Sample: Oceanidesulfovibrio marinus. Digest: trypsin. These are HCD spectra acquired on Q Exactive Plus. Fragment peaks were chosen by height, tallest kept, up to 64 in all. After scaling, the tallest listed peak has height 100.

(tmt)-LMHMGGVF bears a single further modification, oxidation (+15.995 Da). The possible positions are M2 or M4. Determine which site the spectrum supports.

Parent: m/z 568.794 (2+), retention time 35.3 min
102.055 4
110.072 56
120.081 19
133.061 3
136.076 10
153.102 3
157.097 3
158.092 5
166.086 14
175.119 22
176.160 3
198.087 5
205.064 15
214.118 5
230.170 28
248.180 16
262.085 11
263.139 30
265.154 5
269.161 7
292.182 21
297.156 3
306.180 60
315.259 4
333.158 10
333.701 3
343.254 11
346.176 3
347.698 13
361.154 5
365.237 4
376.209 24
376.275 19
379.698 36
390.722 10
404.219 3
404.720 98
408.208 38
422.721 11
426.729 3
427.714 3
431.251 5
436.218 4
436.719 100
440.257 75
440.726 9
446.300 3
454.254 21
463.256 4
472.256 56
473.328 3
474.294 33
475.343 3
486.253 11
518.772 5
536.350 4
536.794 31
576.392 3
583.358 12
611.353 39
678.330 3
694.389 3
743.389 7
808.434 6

M4 is the modified position, so the peptide reads (tmt)-LMHM(ox)GGVF. M4 accounts for b2 at 474.294 and b3 at 611.353, which M2 cannot do.

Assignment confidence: very strong
Fragment annotation: 110.072 -> immonium H | 120.081 -> immonium F | 166.086 -> y1 | 214.118 -> int(GGV) | 230.170 -> tag ion | 262.085 -> int(M(ox)GG) | 265.154 -> y2 | 315.259 -> a1 | 343.254 -> b1 | 361.154 -> int(M(ox)GGV) | 379.698 -> b4++ | 408.208 -> b5++ | 427.714 -> b6-H2O++ | 436.719 -> b6++ | 446.300 -> a2 | 474.294 -> b2 | 486.253 -> b7++ | 536.794 -> parent-CH4SO++ | 583.358 -> a3 | 611.353 -> b3 | 694.389 -> b4-CH4SO | 808.434 -> b6-CH4SO